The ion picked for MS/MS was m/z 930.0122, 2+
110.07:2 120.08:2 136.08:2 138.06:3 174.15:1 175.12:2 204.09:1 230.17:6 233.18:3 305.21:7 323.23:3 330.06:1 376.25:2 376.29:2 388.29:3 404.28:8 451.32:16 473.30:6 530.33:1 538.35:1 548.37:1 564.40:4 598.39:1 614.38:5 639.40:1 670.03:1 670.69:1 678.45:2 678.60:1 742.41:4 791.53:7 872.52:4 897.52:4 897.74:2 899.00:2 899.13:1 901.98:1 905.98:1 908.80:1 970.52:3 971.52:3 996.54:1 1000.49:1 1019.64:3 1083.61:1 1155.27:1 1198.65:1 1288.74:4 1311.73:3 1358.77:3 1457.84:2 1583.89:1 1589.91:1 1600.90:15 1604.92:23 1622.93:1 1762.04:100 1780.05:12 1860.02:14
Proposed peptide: [TMTpro]-VS[Phospho]GPDLDLNLK[TMTpro]
Chance of being right: 99%
Modified residues: a TMTpro tag on the N-terminus, phosphorylation on S2 and a TMTpro tag on K11
Molecular formula: C67[13C]14H138N15[15N]4O27P
Matched intensity: 23%
Protein's organism: Homo sapiens
Residues the ladder does not order: G3-D5, L6-D7
Peaks accounted for:
110.07 2 ?
120.08 2 ?
136.08 2 ?
138.06 3 ?
174.15 1 ?
175.12 2 ?
204.09 1 ?
230.17 6 ?
233.18 3 ?
305.21 7 tag ion
323.23 3 ?
330.06 1 ?
376.25 2 ?
376.29 2 a1
388.29 3 ?
404.28 8 b1
451.32 16 y1
473.30 6 b2-H3PO4
530.33 1 b3-H3PO4
538.35 1 ?
548.37 1 ?
564.40 4 y2
598.39 1 ?
614.38 5 ?
639.40 1 ?
670.03 1 ?
670.69 1 ?
678.45 2 y3
678.60 1 ?
742.41 4 b5-H3PO4
791.53 7 y4
872.52 4 ?
897.52 4 ?
897.74 2 ?
899.00 2 ?
899.13 1 ?
901.98 1 ?
905.98 1 ?
908.80 1 ?
970.52 3 b7-H3PO4
971.52 3 b7-H3PO4 M+1
996.54 1 ?
1000.49 1 ?
1019.64 3 y6
1083.61 1 b8-H3PO4
1155.27 1 ?
1198.65 1 ?
1288.74 4 y9
1311.73 3 ?
1358.77 3 ?
1457.84 2 ?
1583.89 1 ?
1589.91 1 ?
1600.90 15 ?
1604.92 23 ?
1622.93 1 ?
1762.04 100 ?
1780.05 12 ?
1860.02 14 ?

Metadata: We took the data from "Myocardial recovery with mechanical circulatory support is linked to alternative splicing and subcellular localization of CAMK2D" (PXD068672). Species of origin: Homo sapiens. Enzymatic digestion was performed using trypsin. Data were collected on Q Exactive HF-X. Fragment m/z values are singly charged equivalents where a charge could be assigned, and as recorded otherwise.